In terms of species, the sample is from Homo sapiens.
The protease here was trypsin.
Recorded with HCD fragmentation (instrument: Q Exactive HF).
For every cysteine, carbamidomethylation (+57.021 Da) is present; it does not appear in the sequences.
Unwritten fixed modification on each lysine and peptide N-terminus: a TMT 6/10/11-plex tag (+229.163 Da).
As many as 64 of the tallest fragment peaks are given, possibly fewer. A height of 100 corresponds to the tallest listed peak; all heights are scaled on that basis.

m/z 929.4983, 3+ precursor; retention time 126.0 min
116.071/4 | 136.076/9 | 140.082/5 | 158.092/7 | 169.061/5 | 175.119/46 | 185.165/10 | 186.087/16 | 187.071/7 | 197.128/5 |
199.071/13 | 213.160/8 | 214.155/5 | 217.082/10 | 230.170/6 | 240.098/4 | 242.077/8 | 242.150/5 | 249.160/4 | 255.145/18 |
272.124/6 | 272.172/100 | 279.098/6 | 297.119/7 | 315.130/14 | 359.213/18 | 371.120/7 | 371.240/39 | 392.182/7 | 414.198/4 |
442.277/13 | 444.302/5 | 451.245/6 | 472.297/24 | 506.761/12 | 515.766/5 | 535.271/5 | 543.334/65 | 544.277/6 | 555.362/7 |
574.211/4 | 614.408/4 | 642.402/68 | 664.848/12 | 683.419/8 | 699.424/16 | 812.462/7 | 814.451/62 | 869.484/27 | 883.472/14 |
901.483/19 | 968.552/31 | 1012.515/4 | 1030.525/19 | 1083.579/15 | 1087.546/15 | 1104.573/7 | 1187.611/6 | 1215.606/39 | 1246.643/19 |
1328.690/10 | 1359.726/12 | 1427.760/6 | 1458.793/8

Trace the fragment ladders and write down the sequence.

The precursor sits at m/z 929.4983 with charge 3+, so the neutral mass is 2785.473 Da.

The y series goes from the C-terminus, and its starting value is water plus a proton (19.018):
y1 175.119: +156.101 = R
y2 272.172: +97.053 = P
y3 371.240: +99.068 = V
y4 442.277: +71.037 = A
y5 555.362: +113.085 = L/I
y6 683.419: +128.057 = Q
y7 812.462: +129.043 = E
y8 869.484: +57.022 = G
y9 968.552: +99.068 = V
y10 1083.579: +115.027 = D
y11 1246.643: +163.064 = Y
y12 1359.726: +113.083 = L/I
y13 1458.793: +99.067 = V
Last y ion to MH+: 1327.69 = a stretch that the mass alone does not identify

b series, read from the N-terminus, beginning at a proton (1.007):
b1 359.213: +358.206 = E with the terminal +229.16
b2 472.297: +113.084 = L/I
b3 543.334: +71.037 = A
b4 642.402: +99.068 = V
b5 699.424: +57.022 = G
b6 814.451: +115.027 = D
b7 901.483: +87.032 = S
b8 1030.525: +129.042 = E
b9 1087.546: +57.021 = G
b10 1215.606: +128.060 = Q
b11 1328.690: +113.084 = L/I
b12 1427.760: +99.070 = V

EIAVGDSEGQIVIYDVGEQIAVPR matches; calculated mass 2785.470 Da. The mass differences alone cannot distinguish L from I.

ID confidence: secure
Peaks accounted for: 136.076 -> imm. Y, 158.092 -> y1-NH3, 169.061 -> internal-EG-H2O, 175.119 -> y1, 185.165 -> internal-IV-CO, 186.087 -> internal-GQ, 187.071 -> internal-EG, 197.128 -> internal-VP, 199.071 -> internal-SE-H2O, 213.160 -> internal-IV, 214.155 -> internal-QI-CO, 217.082 -> internal-SE, 230.170 -> cleaved tag, 242.150 -> internal-QI, 255.145 -> y2-NH3, 272.124 -> internal-VGD, 272.172 -> y2, 279.098 -> internal-YD, 297.119 -> internal-EGQ-H2O, 315.130 -> internal-EGQ, 359.213 -> b1, 371.240 -> y3, 392.182 -> internal-IYD, 414.198 -> internal-VGEQ, 442.277 -> y4, 444.302 -> a2, 472.297 -> b2, 543.334 -> b3, 555.362 -> y5, 614.408 -> a4, 642.402 -> b4, 683.419 -> y6, 699.424 -> b5, 812.462 -> y7, 814.451 -> b6, 869.484 -> y8, 883.472 -> b7-H2O, 901.483 -> b7, 968.552 -> y9, 1012.515 -> b8-H2O, 1030.525 -> b8, 1083.579 -> y10, 1087.546 -> b9, 1187.611 -> a10, 1215.606 -> b10, 1246.643 -> y11, 1328.690 -> b11, 1359.726 -> y12, 1427.760 -> b12, 1458.793 -> y13